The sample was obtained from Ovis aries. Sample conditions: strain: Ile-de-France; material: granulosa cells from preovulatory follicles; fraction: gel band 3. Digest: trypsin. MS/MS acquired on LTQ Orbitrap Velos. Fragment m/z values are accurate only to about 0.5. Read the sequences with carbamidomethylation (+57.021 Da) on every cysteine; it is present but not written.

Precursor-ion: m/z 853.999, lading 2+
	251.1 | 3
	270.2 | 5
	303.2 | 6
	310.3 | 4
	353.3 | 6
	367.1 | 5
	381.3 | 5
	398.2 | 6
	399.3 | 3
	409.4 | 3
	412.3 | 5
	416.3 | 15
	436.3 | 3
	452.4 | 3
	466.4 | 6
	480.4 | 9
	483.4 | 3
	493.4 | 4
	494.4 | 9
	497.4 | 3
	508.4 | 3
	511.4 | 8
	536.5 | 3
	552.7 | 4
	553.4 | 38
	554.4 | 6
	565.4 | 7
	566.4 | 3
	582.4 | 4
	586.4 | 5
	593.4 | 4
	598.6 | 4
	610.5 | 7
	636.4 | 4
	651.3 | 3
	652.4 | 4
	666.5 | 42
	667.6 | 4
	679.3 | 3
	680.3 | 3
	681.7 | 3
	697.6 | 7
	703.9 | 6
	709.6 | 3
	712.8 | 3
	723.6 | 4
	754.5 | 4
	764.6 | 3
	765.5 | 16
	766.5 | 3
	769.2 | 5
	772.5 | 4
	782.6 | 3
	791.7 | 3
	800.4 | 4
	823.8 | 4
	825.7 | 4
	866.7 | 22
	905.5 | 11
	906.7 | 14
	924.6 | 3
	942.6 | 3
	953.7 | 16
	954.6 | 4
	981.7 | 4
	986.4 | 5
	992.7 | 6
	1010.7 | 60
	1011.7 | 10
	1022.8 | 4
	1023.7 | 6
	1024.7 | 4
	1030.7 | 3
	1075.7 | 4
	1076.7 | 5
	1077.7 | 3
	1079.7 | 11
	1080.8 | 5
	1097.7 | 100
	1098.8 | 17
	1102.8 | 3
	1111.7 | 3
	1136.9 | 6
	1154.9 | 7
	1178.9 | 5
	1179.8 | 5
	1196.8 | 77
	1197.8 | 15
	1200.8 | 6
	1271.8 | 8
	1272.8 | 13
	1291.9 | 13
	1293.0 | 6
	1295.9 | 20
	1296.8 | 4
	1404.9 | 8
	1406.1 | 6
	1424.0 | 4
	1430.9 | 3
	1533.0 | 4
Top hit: GLLQVVSGSTVLHLQR, very high
Modified residues: none
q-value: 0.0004
Precursor neutral mass: 1705.983 Da
Fragment assignments: {"y2": 303.2, "b4": 412.3, "y3": 416.3, "a5": 483.4, "b5-H2O": 493.4, "b5-NH3": 494.4, "b5": 511.4, "y4-NH3": 536.5, "y4": 553.4, "y4+i": 554.4, "b6": 610.5, "y5": 666.5, "y5+i": 667.6, "b7": 697.6, "b8": 754.5, "y6": 765.5, "y6+i": 766.5, "y7": 866.7, "b10-H2O": 924.6, "b10": 942.6, "y8": 953.7, "y8+i": 954.6, "y9-H2O": 992.7, "y9": 1010.7, "y9+i": 1011.7, "b11-H2O": 1023.7, "y10-H2O": 1079.7, "y10": 1097.7, "y10+i": 1098.8, "b12": 1154.9, "y11": 1196.8, "y11+i": 1197.8, "b13": 1291.9, "b13+i": 1293.0, "y12": 1295.9, "y12+i": 1296.8, "b14": 1404.9, "b14+i": 1406.1, "y13": 1424.0, "b15": 1533.0}